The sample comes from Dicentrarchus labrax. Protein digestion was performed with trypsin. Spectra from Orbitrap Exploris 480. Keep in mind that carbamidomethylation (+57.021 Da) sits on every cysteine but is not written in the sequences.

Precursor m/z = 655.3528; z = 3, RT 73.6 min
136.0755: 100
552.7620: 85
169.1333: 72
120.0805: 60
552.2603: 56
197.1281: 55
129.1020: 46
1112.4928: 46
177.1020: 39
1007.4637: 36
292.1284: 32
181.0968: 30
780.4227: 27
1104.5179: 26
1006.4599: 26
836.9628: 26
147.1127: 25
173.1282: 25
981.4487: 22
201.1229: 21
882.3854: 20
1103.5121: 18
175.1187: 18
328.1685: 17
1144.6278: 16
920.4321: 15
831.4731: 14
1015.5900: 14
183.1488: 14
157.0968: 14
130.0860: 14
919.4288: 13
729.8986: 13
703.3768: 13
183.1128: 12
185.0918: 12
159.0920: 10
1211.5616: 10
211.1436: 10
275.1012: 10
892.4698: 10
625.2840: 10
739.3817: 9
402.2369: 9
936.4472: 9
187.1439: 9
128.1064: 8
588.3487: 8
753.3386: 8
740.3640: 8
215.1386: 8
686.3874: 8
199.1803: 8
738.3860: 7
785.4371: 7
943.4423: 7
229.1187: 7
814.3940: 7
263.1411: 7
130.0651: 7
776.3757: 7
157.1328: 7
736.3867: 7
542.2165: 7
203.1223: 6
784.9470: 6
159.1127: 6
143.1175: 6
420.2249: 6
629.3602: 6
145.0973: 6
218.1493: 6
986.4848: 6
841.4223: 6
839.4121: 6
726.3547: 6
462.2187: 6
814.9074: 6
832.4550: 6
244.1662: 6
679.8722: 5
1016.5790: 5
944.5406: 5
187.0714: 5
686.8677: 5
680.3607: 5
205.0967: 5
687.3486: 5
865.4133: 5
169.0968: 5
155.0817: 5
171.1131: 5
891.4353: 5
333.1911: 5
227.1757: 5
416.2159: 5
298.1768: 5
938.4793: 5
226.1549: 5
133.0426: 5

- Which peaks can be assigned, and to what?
  136.08,imm Y
292.13,b2
780.42,y14²⁺
836.96,y15²⁺
175.12,y1
1144.63,y10
831.47,y7
1015.59,y9
729.90,y13²⁺
703.38,y6
275.10,b2-NH3
892.47,y16-NH3²⁺
588.35,y5
686.39,y12²⁺
629.36,y11²⁺
944.54,y8
416.22,internal ITSN

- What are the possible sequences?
  YQITSNIEALKDSIVNR
Posterior probability: 99%

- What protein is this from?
  Vitellogenin domain-containing protein (apobb.1, A0A8C4GX89), residues 3534 to 3550.